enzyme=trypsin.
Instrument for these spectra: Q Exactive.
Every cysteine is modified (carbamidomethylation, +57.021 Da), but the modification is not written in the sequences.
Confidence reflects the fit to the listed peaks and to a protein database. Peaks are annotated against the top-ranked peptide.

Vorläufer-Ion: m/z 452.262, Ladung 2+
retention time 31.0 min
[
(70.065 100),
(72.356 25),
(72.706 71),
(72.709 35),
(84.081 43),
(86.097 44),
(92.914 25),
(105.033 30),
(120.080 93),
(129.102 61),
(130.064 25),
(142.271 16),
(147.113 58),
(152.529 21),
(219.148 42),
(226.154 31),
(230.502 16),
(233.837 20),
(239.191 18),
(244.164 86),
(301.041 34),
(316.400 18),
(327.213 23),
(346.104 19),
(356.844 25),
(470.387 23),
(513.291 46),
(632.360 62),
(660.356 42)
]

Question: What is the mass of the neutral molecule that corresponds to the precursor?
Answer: It is 902.509 Da, since (m/z − 1.00728) × 2 gives that value.

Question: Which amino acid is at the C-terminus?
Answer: Lysine (K).

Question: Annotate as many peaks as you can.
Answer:
- 70.065: Imm-P
- 84.081: Imm-K-NH3
- 120.080: Imm-F
- 129.102: y1-H2O
- 147.113: y1
- 226.154: y2-H2O
- 244.164: y2
- 327.213: b3
- 513.291: b4
- 632.360: a5
- 660.356: b5

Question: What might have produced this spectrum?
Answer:
1. RAVWFPK	very high, 98%

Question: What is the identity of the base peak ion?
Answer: m/z 70.065 is Imm-P: the immonium ion of proline.